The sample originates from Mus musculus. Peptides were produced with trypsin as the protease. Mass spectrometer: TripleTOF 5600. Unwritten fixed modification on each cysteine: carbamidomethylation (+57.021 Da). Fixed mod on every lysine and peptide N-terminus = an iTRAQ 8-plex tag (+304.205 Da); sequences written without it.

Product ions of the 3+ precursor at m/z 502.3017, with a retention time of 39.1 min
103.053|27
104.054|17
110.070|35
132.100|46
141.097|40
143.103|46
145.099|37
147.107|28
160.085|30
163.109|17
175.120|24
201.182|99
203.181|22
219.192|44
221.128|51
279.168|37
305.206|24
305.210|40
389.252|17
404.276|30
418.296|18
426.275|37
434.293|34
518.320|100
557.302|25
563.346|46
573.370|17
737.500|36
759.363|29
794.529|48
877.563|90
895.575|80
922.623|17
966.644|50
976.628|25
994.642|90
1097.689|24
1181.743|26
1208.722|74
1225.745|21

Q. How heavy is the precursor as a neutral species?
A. Mass (neutral) 1503.883 Da, computed as (m/z − 1.00728) × 3.

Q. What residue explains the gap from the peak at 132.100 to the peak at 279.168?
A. The gap equals 147.068 and corresponds to phenylalanine (F), which has a residue mass of 147.068.

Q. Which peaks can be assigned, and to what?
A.
| m/z | ion |
|---|---|
| 132.100 | y_1+ |
| 279.168 | y_2+ |
| 737.500 | b_1+ |
| 794.529 | b_2+ |
| 895.575 | b_3+ |
| 994.642 | b_4+ |
| 563.346 | b_5++ |
| 389.252 | b_2-NH3++ |
| 877.563 | b_3-H2O+ |
| 976.628 | b_4-H2O+ |
| 1208.722 | b_6-H2O+ |
| 966.644 | a_4+ |
| 104.054 | Imm-M |
| 305.210 | whole tag |

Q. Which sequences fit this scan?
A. KGTVMTFL 99%